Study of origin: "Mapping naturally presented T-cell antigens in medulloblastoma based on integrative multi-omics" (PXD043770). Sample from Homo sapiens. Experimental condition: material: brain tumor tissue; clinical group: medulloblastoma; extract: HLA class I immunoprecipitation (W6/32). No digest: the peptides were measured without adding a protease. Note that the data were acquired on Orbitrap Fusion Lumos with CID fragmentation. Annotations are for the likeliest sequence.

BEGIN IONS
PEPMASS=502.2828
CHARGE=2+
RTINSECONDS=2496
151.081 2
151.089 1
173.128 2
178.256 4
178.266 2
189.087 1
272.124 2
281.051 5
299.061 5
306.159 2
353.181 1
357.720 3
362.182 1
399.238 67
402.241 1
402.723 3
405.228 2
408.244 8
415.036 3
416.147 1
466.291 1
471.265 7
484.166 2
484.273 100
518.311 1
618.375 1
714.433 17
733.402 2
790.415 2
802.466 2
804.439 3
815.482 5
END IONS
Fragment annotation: y2 +MR at 306.16, y3 +V at 405.23, y4 +I at 518.31, y6 +PV at 714.43, y6²⁺ at 357.72, y7 +T at 815.48, y7²⁺ at 408.24, b2 +TS at 189.09, y7-H2O²⁺ at 399.24, b3-H2O at 272.12
Possible peptides:
#1 TSTPVIVMR	99%
Mods: none | Chemical formula: C43H78N12O13S | Precursor mass error: -2.1 ppm | Explained intensity: 42% | Bond coverage: 5 of 8 | Species: Homo sapiens | Precursor neutral mass: 1002.551 Da | Residues the ladder does not order: T1-S2, P4-V5, M8-R9